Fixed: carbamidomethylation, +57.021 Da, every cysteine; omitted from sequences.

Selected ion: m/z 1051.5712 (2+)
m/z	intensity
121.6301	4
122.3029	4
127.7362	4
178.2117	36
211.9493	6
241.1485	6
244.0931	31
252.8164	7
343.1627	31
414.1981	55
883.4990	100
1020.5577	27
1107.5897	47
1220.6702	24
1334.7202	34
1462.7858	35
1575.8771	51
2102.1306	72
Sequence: NEVAILQNLSHPGVVNLER, 99%
Modifications: none; Formula: C91H152N28O29; Theoretical neutral mass: 2101.1280 Da
Ion assignments: 244.09 -> b2 | 343.16 -> b3 | 414.20 -> b4 | 883.50 -> y8 | 1020.56 -> y9 | 1107.59 -> y10 | 1220.67 -> y11 | 1334.72 -> y12 | 1462.79 -> y13 | 2102.13 -> parent

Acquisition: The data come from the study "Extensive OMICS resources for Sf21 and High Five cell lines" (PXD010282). Species in the dataset: Spodoptera frugiperda and Trichoplusia ni. Proteins were subjected to digestion with trypsin. Where isotope peaks gave a fragment's charge, it was converted to its singly charged m/z.